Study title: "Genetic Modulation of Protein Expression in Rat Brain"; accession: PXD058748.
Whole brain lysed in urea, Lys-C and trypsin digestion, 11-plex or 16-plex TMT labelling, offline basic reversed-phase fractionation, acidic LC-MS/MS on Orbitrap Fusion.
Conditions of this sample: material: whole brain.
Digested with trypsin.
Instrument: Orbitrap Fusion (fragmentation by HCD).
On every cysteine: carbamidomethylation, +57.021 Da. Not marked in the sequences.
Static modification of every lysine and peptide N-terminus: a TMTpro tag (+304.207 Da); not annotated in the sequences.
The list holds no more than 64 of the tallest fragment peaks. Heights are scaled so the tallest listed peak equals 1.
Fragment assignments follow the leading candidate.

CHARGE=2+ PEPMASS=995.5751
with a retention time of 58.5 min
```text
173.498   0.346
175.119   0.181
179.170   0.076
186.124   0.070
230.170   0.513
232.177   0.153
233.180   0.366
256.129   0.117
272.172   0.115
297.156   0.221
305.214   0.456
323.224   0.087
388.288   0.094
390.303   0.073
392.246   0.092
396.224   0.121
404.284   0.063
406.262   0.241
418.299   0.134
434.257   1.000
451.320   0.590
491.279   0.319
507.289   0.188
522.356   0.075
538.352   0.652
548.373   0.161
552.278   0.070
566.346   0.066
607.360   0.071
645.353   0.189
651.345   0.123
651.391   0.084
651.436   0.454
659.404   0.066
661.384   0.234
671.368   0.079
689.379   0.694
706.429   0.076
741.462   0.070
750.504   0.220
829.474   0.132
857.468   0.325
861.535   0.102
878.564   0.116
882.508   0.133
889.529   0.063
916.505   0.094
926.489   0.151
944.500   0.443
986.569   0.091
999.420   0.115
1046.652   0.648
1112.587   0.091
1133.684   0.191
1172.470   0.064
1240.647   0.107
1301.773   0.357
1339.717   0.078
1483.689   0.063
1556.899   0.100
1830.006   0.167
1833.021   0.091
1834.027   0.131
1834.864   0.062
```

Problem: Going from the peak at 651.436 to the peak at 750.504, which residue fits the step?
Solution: The peaks are 99.068 apart, matching valine (V) with residue mass 99.068.

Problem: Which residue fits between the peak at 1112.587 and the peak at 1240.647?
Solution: A difference of 128.060 is observed; it matches glutamine (Q), residue mass 128.059.

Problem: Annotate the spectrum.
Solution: 434.26: b1; 689.38: b4; 538.35: y2; 1046.65: y7; 451.32: y1; 305.21: tag ion; 651.44: y3; 944.50: b7; 1301.77: y10; 857.47: b6; 491.28: b2; 406.26: a1; 661.38: a4; 297.16: internal PAQ; 750.50: y4; 1133.68: y8; 926.49: b7-H2O; 829.47: a6; 396.22: internal PAQV; 256.13: internal GPT; 878.56: y5; 1240.65: b10; 861.54: y5-NH3; 1556.90: y13; 916.51: a7; 986.57: precursor-H2O^2+; 1112.59: b9; 651.39: y10^2+; 671.37: b4-H2O; 1339.72: b11; 552.28: internal PASPAQ

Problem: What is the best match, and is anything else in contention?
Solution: EGPTPASPAQVLSK
How sure: 0.99

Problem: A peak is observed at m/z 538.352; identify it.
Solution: m/z 538.352 corresponds to y2, i.e. the last 2 residues (SK), charge 1+.

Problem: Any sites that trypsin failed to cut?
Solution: None were missed.